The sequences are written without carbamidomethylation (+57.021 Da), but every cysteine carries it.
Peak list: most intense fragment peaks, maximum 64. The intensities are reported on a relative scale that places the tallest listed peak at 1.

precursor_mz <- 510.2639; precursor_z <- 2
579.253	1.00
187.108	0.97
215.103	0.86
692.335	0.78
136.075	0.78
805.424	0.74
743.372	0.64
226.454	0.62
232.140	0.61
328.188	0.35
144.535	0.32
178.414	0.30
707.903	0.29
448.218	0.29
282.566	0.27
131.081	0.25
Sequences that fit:
#1 DVLLMTDGR	secure
Calculated monoisotopic mass: 1018.5117 Da
Precursor error: +1.5 ppm
Intensity explained: 62%
Order not shown by the fragments: D1-V2, T6-D7, G8-R9
Peak labels: 579.253: y5 | 187.108: a2 | 215.103: b2 | 692.335: y6 | 805.424: y7 | 232.140: y2 | 328.188: b3 | 448.218: y4

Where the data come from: Experimental condition: organism: Mycobacterium smegmatis; material: cell lysate immunoprecipitate; treatment: anti-FLAG pull-down; time: 12 h growth. Digestion was done with trypsin. These are HCD spectra acquired on orbitrap.